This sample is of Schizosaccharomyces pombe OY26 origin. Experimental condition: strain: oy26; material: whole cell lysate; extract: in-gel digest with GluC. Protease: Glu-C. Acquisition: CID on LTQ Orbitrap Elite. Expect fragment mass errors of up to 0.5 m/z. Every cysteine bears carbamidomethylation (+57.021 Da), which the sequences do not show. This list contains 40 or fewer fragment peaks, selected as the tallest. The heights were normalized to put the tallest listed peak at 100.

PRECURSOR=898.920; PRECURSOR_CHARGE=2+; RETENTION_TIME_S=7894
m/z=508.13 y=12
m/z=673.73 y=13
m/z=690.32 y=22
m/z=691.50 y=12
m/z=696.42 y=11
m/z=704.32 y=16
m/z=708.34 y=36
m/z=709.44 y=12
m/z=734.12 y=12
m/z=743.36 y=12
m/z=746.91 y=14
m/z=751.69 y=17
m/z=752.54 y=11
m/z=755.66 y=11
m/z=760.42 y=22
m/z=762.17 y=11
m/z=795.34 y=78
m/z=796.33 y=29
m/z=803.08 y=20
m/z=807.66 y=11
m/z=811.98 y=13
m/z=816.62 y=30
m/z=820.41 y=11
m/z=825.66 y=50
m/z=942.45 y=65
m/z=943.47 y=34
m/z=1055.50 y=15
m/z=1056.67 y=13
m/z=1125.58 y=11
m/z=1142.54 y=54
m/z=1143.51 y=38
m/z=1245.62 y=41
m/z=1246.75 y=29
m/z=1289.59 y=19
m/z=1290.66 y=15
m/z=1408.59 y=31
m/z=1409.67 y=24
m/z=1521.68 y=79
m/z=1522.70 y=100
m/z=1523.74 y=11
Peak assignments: y5 (708.34); y6 +S (795.34); y7 +F (942.45); y8 +L (1055.50); y9 +S (1142.54); y10 +F (1289.59); b4 (508.13); b10 (1245.62); b11 +Y (1408.59); b12 +L (1521.68); b13²⁺ +Q (825.66); y5-H2O (690.32); y9-NH3 (1125.58); y5-H2O+i (691.50); y5+i (709.44); y6+i (796.33); y7+i (943.47); y9+i (1143.51); b10+i (1246.75); y10+i (1290.66); b11+i (1409.67)
Top hit: MDNFFSLFSRYLQE, probability 99%
Modifications: none
Chemical formula: C83H117N19O24S
Calculated monoisotopic mass: 1795.8240 Da